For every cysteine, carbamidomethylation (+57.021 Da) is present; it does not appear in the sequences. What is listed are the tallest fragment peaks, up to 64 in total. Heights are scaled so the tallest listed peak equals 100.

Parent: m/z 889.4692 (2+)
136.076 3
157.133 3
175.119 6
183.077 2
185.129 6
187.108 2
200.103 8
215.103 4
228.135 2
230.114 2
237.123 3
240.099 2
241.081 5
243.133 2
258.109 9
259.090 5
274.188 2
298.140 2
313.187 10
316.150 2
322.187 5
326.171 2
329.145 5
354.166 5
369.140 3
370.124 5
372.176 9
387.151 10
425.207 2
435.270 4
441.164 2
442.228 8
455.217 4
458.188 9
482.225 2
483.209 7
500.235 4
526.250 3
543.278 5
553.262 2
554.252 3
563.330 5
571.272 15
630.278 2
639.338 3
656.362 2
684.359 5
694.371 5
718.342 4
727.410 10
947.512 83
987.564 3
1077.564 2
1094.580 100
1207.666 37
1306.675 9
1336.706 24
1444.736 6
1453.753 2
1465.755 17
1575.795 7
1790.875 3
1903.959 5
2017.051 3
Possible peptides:
- IAQEEIFGPVMQIFR 0.99
Chemical formula: C82H128N20O22S; Intensity explained: 82%; Cleavages seen: 11 of 14; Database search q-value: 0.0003; Precursor neutral mass: 1776.924 Da; Order not fixed by the main ion series: I1-A2, G8-V10
Peak labels: y1+ (175.119) | y2+ (322.187) | y3+ (435.270) | y4+ (563.330) | y5+ (694.371) | y8+ (947.512) | y9+ (1094.580) | y10+ (1207.666) | y11+ (1336.706) | y12+ (1465.755) | b2+ (185.129) | b3+ (313.187) | b4+ (442.228) | b5+ (571.272) | b6+ (684.359) | y9-NH3+ (1077.564) | y13-H2O+ (1575.795) | b4-NH3+ (425.207) | b5-H2O+ (553.262) | b5-NH3+ (554.252) | a2+ (157.133) | a5+ (543.278) | a6+ (656.362) | int AQ (200.103) | int QE-CO (230.114) | int QE-H2O (240.099) | int EE-H2O (241.081) | int EI (243.133) | int QE (258.109) | int EE (259.090) | int AQE (329.145) | int EEI-H2O (354.166) | int QEE-H2O (369.140) | int EEI (372.176) | int QEE (387.151) | int AQEE (458.188) | int QEEI (500.235)

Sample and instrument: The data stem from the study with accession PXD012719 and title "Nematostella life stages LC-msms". The sample comes from Nematostella vectensis. Enzymatic digestion was performed using trypsin. Recorded on Q Exactive. Peaks come from MaxQuant's processed lists, in which most multiply charged fragments are given as 1+.